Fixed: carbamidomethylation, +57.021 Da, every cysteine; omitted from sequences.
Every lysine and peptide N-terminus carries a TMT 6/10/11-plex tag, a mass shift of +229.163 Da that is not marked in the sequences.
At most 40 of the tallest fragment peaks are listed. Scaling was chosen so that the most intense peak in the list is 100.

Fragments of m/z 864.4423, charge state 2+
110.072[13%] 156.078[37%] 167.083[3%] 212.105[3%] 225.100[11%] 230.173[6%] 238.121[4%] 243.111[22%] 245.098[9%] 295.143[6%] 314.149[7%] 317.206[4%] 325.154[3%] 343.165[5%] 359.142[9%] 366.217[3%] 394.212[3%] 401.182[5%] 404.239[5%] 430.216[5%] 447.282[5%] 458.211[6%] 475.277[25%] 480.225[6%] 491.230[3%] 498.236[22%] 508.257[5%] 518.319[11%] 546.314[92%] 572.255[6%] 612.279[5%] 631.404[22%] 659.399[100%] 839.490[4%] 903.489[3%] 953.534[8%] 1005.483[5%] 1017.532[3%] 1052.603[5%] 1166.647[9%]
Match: SSAAIPM[+15.9949]NVNPSASH (prob. 90%) / SSAAIP[+15.9949]MNVNPSASH (prob. 5%)
Elemental formula: C69[13C]4H119N20[15N]O25S
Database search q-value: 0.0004
From protein: Protease HtpX homolog (htpX, B8G2E4)
Residues: 236-250
Observed mass: 1726.870 Da
Annotated peaks (top candidate): imm(H) at 110.07, y1 at 156.08, int. NP at 212.11, y2-H2O at 225.10, tag ion at 230.17, y2 at 243.11, int. PM[+15.9949] at 245.10, y3 at 314.15, b1 at 317.21, int. PSAS at 343.17, int. PM[+15.9949]N at 359.14, y4 at 401.18, b2 at 404.24, a3 at 447.28, int. PM[+15.9949]NV at 458.21, b3 at 475.28, y5-H2O at 480.23, y5 at 498.24, a4 at 518.32, b4 at 546.31, int. PM[+15.9949]NVN at 572.26, y6 at 612.28, a5 at 631.40, b5 at 659.40, b7-CH4SO at 839.49, b7 at 903.49, b8-CH4SO at 953.53, y10-CH4SO at 1005.48, b8 at 1017.53, b9-CH4SO at 1052.60, b10-CH4SO at 1166.65

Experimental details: The sample comes from Desulfitobacterium hafniense DCB-2. Digestion was done with trypsin. Fragmentation by HCD; spectra measured on Orbitrap Fusion Lumos.